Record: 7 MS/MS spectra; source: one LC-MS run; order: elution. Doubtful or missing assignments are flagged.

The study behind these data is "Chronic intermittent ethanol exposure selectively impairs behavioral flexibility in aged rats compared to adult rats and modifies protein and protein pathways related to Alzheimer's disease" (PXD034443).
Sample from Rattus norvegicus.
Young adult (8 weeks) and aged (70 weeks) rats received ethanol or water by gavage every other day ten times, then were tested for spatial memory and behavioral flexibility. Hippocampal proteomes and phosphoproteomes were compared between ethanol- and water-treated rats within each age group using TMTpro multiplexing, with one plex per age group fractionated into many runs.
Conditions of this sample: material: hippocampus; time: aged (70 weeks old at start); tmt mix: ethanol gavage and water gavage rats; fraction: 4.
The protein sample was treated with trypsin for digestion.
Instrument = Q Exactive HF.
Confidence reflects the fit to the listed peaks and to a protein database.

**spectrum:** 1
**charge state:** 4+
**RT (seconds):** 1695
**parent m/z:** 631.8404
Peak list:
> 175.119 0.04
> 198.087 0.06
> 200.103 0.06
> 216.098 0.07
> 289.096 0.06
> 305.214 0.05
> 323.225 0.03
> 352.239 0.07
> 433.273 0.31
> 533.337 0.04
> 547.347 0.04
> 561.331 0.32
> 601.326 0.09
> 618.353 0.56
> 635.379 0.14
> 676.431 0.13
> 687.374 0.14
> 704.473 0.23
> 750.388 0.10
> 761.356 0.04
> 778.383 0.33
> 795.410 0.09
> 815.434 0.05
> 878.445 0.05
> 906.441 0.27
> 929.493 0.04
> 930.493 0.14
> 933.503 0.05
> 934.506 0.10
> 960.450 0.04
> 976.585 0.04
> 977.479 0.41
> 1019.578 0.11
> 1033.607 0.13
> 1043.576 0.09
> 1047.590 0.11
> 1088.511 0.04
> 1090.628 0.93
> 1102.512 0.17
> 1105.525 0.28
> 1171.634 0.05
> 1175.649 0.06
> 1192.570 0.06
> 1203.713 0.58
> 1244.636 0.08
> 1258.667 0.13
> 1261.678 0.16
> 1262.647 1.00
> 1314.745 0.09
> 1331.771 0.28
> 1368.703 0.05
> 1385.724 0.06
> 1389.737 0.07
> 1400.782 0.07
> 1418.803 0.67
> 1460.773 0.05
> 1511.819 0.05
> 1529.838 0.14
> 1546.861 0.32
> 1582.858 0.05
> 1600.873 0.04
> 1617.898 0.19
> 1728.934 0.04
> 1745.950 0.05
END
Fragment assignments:
mz,ion
676.43,y3 +PQK[TMTpro]
976.59,y6 +GSR
1033.61,y7 +G
1090.63,y8 +G
1203.71,y9 +L
1331.77,y10 +Q
1418.80,y11 +S
1546.86,y12 +Q
1617.90,y13 +A
1745.95,y14 +Q
433.27,b1 +[TMTpro]-Q
561.33,b2 +Q
618.35,b3 +G
778.38,b4 +C[Carbamidomethyl]
906.44,b5 +Q
977.48,b6 +A
1192.57,b8 +QS
1314.75,y10-NH3
1400.78,y11-H2O
1529.84,y12-NH3
1600.87,y13-NH3
1728.93,y14-NH3
601.33,b3-NH3
761.36,b4-NH3
960.45,b6-NH3
1088.51,b7-NH3
533.34,a2
750.39,a4
878.45,a5
198.09,internal QS-H2O
200.10,internal QA
216.10,internal QS
289.10,internal C[Carbamidomethyl]Q
305.21,whole tag
Candidates, best first:
* [TMTpro]-QQGC[Carbamidomethyl]QAQSQLGGGSRPQK[TMTpro] with an M+1 precursor [0.99]
Mods: a TMTpro tag on the N-terminus, carbamidomethylation on C4 and a TMTpro tag on K18; Molecular formula: C91[13C]14H177N31[15N]4O34S; Source protein: DNA-binding protein SMUBP-2 (Ighmbp2, Q9EQN5); Residues: 836-853

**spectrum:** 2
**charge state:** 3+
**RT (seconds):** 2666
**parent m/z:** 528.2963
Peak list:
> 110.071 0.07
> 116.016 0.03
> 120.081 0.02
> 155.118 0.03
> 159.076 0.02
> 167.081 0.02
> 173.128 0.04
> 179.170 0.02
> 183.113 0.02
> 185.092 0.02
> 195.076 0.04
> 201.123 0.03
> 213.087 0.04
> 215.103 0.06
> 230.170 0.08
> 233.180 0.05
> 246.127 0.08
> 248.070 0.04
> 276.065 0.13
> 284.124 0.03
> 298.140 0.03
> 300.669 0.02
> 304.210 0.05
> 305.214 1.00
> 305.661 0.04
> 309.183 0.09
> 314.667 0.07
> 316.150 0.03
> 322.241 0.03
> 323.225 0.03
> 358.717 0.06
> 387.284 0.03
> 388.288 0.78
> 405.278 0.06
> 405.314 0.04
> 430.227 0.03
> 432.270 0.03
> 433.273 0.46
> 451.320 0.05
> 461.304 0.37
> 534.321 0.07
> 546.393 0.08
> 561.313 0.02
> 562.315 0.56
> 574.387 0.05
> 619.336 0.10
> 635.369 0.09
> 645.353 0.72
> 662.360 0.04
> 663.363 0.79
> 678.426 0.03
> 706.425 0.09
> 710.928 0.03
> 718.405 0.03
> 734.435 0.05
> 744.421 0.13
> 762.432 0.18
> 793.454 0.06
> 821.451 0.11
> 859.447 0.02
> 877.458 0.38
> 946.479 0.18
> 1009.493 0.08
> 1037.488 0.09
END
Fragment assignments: none made
Candidates, best first: no peptide assigned

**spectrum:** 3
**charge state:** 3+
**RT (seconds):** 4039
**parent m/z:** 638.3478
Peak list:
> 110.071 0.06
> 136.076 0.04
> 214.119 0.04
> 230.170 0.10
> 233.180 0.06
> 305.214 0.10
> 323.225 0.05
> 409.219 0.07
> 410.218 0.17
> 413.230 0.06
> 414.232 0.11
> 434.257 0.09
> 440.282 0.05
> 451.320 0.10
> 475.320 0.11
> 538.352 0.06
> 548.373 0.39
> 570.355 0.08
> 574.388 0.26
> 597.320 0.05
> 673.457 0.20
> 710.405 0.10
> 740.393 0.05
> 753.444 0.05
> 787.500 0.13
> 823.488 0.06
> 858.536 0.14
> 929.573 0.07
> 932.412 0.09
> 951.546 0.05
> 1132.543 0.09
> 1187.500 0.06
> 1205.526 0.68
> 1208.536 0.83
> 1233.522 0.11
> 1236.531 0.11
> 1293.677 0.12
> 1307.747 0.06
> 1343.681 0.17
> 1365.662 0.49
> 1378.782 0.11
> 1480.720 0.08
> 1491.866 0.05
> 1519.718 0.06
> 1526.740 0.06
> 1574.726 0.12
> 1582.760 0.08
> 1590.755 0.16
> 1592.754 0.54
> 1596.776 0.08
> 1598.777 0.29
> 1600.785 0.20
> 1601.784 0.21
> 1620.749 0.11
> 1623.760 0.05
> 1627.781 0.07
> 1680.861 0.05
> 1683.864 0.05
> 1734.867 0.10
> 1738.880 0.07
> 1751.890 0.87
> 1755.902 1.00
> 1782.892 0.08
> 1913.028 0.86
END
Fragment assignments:
mz,ion
451.32,y1 +K[TMTpro]
548.37,y2 +P
740.39,y9++
434.26,b1 +[TMTpro]-E
597.32,b2 +Y
710.41,b3 +L
823.49,b4 +L
951.55,b5 +Q
1365.66,b8 +YND[Cation:Na]
1913.03,parent
136.08,imm. Y
305.21,whole tag
Candidates, best first:
* [TMTpro]-EYLLQYNDPK[TMTpro] plus a sodium ion in place of a proton (+21.982 Da), site not determined [0.40]

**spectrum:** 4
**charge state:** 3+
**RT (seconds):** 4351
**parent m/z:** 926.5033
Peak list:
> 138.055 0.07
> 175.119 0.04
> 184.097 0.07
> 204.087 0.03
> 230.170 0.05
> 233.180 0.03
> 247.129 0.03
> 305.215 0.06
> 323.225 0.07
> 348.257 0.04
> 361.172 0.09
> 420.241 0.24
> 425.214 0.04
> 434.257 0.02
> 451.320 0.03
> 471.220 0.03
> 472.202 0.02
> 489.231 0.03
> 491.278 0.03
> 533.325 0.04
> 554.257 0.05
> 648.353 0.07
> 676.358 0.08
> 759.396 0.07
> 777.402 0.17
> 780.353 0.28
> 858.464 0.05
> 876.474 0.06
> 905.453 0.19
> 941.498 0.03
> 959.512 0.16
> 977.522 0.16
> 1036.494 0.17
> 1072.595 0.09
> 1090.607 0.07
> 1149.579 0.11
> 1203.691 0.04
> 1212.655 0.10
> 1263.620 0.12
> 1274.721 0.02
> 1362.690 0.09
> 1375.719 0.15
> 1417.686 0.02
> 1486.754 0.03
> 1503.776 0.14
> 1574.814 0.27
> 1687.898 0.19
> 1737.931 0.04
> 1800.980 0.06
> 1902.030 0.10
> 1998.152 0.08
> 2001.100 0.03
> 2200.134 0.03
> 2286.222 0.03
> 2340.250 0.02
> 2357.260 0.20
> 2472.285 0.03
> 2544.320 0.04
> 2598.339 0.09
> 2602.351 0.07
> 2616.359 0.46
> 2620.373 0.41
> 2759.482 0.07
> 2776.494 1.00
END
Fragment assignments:
mz,ion
175.12,y1 +R
425.21,y3 +YS
554.26,y4 +E
780.35,y6 +PE
1212.66,y7 +K[TMTpro]
1375.72,y8 +Y
1503.78,y9 +Q
1574.81,y10 +A
1687.90,y11 +I
1800.98,y12 +I
1902.03,y13 +T
2001.10,y14 +V
420.24,b1 +[TMTpro]-N[Deamidated]
491.28,b2 +A
676.36,b4 +GQ
777.40,b5 +T
876.47,b6 +V
977.52,b7 +T
1090.61,b8 +I
1203.69,b9 +I
1274.72,b10 +A
1998.15,b13 +QYK[TMTpro]
1486.75,y9-NH3
2340.25,y18-H2O
759.40,b5-H2O
858.46,b6-H2O
959.51,b7-H2O
1072.60,b8-H2O
305.22,whole tag
Candidates, best first:
* [TMTpro]-N[Deamidated]AGQTVTIIAQYK[TMTpro]PEEYSR [0.99]
Mods: a TMTpro tag on the N-terminus, deamidation on N1 and a TMTpro tag on K13; Molecular formula: C111[13C]14H199N27[15N]4O39; Precursor mass error: -0.4 ppm; Source protein: Disks large homolog 4 (Dlg4, P31016); Residues: 381-399

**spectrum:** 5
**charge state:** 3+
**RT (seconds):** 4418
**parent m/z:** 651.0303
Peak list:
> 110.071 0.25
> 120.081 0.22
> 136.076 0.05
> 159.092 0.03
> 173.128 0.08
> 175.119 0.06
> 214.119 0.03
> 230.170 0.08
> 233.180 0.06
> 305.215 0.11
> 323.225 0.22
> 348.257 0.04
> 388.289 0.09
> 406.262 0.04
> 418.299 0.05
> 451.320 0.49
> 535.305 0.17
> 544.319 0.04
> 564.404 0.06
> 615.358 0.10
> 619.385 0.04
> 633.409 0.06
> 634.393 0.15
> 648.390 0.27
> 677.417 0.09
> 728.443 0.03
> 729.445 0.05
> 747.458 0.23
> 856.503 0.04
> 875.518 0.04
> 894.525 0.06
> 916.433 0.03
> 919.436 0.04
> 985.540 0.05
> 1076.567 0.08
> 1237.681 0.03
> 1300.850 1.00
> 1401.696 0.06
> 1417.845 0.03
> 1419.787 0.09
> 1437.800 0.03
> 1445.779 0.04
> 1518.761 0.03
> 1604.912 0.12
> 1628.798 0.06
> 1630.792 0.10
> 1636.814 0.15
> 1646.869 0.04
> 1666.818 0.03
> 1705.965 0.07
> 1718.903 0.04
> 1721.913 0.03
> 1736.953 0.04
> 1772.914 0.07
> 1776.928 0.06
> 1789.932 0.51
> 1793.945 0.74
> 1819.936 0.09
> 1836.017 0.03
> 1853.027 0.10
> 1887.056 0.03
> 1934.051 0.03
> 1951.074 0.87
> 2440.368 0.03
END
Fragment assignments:
mz,ion
451.32,y1 +K[TMTpro]
1076.57,y6
406.26,b1 +[TMTpro]-T
875.52,b5
1401.70,b9
1951.07,parent
120.08,imm. F
305.22,whole tag
Candidates, best first:
* [TMTpro]-TLQLDNNFEVK[TMTpro] with a sodium ion in place of a proton (+21.982 Da); the site is not settled [0.25]

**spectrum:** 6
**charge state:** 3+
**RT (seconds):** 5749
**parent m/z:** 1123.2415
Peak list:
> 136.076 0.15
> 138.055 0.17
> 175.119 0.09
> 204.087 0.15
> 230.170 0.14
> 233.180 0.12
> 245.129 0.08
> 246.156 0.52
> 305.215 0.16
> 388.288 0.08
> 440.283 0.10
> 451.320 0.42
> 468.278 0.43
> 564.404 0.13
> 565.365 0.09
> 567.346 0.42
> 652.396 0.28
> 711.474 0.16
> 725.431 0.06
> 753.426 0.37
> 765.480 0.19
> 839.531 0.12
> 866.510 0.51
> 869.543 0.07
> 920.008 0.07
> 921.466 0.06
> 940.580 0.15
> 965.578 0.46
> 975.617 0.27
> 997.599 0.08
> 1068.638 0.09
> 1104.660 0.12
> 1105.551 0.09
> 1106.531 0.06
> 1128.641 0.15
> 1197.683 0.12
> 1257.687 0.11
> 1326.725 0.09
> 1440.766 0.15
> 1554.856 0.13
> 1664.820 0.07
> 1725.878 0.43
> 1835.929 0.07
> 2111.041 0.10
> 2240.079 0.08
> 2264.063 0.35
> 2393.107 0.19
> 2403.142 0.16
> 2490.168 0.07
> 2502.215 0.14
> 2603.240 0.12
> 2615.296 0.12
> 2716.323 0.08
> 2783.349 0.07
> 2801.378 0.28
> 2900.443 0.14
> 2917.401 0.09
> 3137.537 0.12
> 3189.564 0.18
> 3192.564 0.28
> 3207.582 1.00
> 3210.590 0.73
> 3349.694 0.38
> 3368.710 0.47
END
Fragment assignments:
mz,ion
451.32,y1 +K[TMTpro]
565.37,y2 +N
652.40,y3 +S
765.48,y4 +L
975.62,y6 +PI
1104.66,y7 +E
1725.88,y12
2111.04,y15 +QEQ
2240.08,y16 +E
2403.14,y17 +Y
2502.22,y18 +V
2615.30,y19 +L
2801.38,y20 +W
2900.44,y21 +V
468.28,b1 +[TMTpro]-Y
567.35,b2 +V
753.43,b3 +W
866.51,b4 +L
965.58,b5 +V
1128.64,b6 +Y
1257.69,b7 +E
2264.06,b15
2393.11,b16 +E
2490.17,b17 +P
2603.24,b18 +I
2716.32,b19 +L
2917.40,b21 +SN
2783.35,y20-H2O
440.28,a1
725.43,a3
136.08,imm. Y
305.22,whole tag
Candidates, best first:
* [TMTpro]-YVWLVYEQEQPLNC[Carbamidomethyl]DEPILSNK[TMTpro] plus a sodium ion in place of a proton (+21.982 Da), site not determined [0.90]
Source protein: Phosphatidylethanolamine-binding protein 1 (Pebp1, P31044); Residues: 120-141

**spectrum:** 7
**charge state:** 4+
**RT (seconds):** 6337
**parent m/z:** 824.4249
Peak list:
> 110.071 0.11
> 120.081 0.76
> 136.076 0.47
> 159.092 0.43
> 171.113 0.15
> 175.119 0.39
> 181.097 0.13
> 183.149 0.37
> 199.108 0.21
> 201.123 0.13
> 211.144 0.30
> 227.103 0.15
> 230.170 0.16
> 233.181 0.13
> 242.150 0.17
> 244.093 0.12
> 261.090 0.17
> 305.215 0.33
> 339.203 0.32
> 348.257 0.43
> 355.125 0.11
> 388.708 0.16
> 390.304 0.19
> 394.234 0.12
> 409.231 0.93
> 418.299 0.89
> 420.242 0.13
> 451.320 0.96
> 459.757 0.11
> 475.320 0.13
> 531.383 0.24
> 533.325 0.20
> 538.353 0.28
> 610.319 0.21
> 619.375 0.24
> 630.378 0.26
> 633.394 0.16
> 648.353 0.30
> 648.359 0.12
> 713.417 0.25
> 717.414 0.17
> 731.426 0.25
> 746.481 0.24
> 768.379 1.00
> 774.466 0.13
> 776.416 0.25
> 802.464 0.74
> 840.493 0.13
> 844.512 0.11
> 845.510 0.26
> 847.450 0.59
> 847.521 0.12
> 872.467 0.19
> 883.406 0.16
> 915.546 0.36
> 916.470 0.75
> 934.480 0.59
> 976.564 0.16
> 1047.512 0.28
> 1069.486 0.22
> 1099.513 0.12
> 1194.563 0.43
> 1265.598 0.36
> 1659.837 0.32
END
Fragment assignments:
mz,ion
175.12,y1 +R
409.23,y3 +PH
768.38,y6 +PFD
883.41,y7 +D
1069.49,y8 +W
418.30,b1 +[TMTpro]-L
630.38,b3 +PD
731.43,b4 +T
802.46,b5 +A
915.55,b6 +L
713.42,b4-H2O
390.30,a1
774.47,a5
242.15,internal AAV
244.09,internal N[Deamidated]GA
110.07,imm. H
120.08,imm. F
159.09,imm. W
305.22,whole tag
Candidates, best first:
* [TMTpro]-LPDTALPTLQN[Deamidated]GAAVMDLVWDPFDPHR [0.85]
* [TMTpro]-LPDTALPTLQ[Deamidated]NGAAVMDLVWDPFDPHR [0.05]
Mods: a TMTpro tag on the N-terminus and deamidation on N11; Molecular formula: C143[13C]7H229N35[15N]2O44S; Precursor mass error: -0.3 ppm